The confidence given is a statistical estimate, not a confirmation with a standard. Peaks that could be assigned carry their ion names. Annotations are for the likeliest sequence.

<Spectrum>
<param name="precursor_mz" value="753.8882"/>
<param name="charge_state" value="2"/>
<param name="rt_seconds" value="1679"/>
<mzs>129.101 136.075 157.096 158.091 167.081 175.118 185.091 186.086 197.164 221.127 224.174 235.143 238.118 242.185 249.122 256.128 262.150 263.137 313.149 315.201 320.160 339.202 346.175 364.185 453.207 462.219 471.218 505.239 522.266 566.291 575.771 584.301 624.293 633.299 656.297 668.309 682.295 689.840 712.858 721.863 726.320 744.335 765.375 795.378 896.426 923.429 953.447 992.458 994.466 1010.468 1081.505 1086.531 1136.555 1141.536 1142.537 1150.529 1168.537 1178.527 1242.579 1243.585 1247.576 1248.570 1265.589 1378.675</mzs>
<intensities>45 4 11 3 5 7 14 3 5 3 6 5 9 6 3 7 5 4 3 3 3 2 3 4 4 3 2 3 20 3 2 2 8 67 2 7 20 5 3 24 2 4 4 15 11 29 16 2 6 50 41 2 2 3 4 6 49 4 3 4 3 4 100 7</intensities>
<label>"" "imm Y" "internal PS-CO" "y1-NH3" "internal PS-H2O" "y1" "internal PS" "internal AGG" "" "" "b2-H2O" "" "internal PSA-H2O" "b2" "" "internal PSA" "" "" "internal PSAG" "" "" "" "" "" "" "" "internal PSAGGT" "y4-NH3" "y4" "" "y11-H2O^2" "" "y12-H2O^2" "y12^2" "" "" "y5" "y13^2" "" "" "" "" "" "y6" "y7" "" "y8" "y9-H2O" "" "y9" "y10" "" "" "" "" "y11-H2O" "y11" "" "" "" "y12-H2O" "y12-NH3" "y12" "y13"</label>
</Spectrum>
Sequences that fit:
1. KLPSAGGTLC(+57.02)PSYR (99%)
Precursor error: -2.8 ppm
Explained intensity: 72%
Cleavages seen: 11 of 13
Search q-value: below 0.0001
Organism: Flavobacterium johnsoniae
Measured neutral mass: 1505.762 Da
Order not shown by the fragments: P11-Y13
Probably mixed in: YVTFAPSAPGHDSR (2+), giving y2 262.150, b2 263.137, b3 364.185, y6 668.309, y9 923.429, y10 994.466, y11 1141.536, y12 1242.579

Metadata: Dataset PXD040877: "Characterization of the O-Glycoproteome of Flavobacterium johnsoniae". This one is from Flavobacterium johnsoniae UW101. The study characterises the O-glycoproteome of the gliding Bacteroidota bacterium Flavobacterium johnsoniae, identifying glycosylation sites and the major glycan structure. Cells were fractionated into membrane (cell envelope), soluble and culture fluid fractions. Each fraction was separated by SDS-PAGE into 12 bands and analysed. Cleavage enzyme: trypsin. The mass spectrometer was Orbitrap Fusion Lumos.